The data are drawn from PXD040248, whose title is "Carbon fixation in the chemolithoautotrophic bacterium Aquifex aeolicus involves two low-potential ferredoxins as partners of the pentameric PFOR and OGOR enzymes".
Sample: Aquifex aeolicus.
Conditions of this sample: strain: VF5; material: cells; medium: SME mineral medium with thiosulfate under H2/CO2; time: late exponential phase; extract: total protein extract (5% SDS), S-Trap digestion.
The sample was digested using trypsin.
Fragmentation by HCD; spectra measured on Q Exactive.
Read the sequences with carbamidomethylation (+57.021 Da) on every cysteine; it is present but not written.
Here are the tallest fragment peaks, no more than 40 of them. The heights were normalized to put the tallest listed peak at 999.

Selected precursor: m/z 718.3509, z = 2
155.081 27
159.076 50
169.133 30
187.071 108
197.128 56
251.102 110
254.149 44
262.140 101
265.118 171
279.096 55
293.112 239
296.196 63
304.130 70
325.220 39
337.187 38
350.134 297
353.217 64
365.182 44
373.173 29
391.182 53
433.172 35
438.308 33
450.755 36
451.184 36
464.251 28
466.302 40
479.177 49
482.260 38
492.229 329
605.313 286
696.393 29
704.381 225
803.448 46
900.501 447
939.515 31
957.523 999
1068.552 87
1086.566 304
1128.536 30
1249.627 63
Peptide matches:
  ADYEGPVVITEDK (99%)
Elemental formula: C63H98N14O24 | Monoisotopic mass: 1434.6878 Da | Intensity explained: 91% | Cleavages seen: 10 of 12 | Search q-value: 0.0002 | Protein's organism: Aquifex aeolicus | Precursor neutral mass: 1434.687 Da | Peptide ends: one end was not made by the enzyme
What each peak is:
262.140,y2
391.182,y3
492.229,y4
605.313,y5
704.381,y6
803.448,y7
900.501,y8
450.755,y8++
957.523,y9
1086.566,y10
1249.627,y11
187.071,b2
350.134,b3
479.177,b4
373.173,y3-H2O
939.515,y9-H2O
1068.552,y10-H2O
159.076,a2
451.184,a4
155.081,internal-GP
169.133,internal-PV-CO
197.128,internal-PV
251.102,internal-DY-CO
254.149,internal-GPV
265.118,internal-YE-CO
279.096,internal-DY
293.112,internal-YE
296.196,internal-PVV
353.217,internal-GPVV